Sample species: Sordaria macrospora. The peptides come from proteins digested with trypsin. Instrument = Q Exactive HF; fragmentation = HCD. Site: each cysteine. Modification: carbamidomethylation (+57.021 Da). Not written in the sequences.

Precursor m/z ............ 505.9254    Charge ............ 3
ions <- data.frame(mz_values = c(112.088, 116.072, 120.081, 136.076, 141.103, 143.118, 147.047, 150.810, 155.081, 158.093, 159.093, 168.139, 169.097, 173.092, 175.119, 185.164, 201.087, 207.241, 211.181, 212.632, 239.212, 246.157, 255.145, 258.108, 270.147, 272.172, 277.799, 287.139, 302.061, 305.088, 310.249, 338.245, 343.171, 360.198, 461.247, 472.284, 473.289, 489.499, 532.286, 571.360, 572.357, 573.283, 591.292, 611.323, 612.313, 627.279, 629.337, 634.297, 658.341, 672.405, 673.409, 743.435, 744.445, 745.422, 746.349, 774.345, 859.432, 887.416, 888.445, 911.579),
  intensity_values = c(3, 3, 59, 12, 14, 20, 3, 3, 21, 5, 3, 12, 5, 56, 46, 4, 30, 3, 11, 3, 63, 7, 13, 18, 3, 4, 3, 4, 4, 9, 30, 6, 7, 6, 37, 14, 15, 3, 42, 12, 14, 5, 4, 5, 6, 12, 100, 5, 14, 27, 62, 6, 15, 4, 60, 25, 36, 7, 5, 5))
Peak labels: none
Plausible peptides: no reliable match
Measured neutral mass: 1514.754 Da